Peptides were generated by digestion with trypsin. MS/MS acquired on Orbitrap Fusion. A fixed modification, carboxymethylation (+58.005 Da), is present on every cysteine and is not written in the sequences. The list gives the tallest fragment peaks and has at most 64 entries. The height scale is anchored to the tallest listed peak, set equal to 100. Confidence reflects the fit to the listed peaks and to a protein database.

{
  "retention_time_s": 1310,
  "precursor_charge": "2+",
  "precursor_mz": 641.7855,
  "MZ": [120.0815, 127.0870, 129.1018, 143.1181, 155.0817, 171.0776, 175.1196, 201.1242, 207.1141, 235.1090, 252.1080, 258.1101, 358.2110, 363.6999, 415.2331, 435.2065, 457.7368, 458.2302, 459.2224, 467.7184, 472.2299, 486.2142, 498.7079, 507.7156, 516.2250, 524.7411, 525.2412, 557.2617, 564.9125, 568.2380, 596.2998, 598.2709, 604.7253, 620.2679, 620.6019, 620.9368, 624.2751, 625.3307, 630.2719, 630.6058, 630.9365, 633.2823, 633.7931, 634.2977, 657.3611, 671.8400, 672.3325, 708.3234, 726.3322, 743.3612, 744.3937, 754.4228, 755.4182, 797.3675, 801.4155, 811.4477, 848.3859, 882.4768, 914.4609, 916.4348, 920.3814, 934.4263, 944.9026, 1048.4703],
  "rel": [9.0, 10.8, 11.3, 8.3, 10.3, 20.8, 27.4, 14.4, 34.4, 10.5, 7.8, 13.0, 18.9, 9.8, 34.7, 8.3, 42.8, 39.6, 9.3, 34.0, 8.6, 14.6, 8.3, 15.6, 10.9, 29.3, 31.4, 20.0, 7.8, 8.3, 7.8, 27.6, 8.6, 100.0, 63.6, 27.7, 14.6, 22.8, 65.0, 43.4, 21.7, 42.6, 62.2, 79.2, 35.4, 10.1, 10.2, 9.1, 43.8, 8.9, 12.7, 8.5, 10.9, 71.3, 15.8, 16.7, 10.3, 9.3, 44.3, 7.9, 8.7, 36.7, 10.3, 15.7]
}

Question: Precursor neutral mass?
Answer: Subtract 1.00728 from the m/z and multiply the result by 2: 1281.556 Da.

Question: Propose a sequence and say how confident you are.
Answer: SFNHAQYVCR - 0.99

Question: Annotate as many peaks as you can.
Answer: 175.1196 y1 | 435.2065 y3 | 598.2709 y4 | 726.3322 y5 | 797.3675 y6 | 934.4263 y7 | 467.7184 y7^2 | 1048.4703 y8 | 524.7411 y8^2 | 235.1090 b2 | 486.2142 b4 | 848.3859 b7 | 516.2250 y8-NH3^2 | 207.1141 a2 | 633.2823 parent-NH3^2 | 120.0815 imm(F) | 525.2412 y8^2 isotope

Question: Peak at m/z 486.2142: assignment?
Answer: The annotation at m/z 486.2142 is b4, which stands for the first 4 residues (SFNH), charge 1+.

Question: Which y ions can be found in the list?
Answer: y1, y3, y4, y5, y6, y7 and y8.